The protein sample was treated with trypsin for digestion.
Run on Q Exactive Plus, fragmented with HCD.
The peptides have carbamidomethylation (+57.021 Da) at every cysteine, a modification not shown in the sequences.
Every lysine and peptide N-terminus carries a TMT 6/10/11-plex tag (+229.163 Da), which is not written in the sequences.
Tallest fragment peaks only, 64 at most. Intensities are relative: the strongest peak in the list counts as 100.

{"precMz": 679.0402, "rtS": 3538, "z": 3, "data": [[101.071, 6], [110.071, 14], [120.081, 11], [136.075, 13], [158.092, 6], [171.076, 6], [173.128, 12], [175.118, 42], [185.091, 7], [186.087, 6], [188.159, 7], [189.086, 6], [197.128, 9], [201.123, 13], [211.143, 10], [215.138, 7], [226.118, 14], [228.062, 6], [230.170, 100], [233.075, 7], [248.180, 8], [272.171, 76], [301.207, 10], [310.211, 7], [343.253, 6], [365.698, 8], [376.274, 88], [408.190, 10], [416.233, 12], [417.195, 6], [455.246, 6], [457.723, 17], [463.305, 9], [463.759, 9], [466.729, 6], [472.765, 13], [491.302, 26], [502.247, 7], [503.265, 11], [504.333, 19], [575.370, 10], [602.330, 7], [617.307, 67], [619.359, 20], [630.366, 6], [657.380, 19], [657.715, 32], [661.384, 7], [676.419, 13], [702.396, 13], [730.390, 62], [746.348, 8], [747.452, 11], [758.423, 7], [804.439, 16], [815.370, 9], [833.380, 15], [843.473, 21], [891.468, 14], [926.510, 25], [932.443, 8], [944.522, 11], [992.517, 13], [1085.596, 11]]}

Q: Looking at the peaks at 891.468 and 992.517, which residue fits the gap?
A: The spacing of 101.049 matches threonine (T), whose residue mass is 101.048.

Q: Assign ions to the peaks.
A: 376.274 y1, 491.302 y2, 619.359 y3, 804.439 y5, 891.468 y6, 992.517 y7, 301.207 b1, 416.233 b2, 503.265 b3, 617.307 b4, 730.390 b5, 843.473 b6, 944.522 b7, 602.330 y3-NH3, 365.698 y4-NH3 2+, 926.510 b7-H2O, 702.396 a5, 101.071 imm(Q), 230.170 tag ion

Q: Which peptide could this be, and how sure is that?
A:
1. ADSNLLTVTSGQQDK - 99%

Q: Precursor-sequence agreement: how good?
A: Calculation gives m/z 679.0406, hence an error of -0.6 ppm.

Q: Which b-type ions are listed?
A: b1, b2, b3, b4, b5, b6 and b7.

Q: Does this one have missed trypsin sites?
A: Count: 0.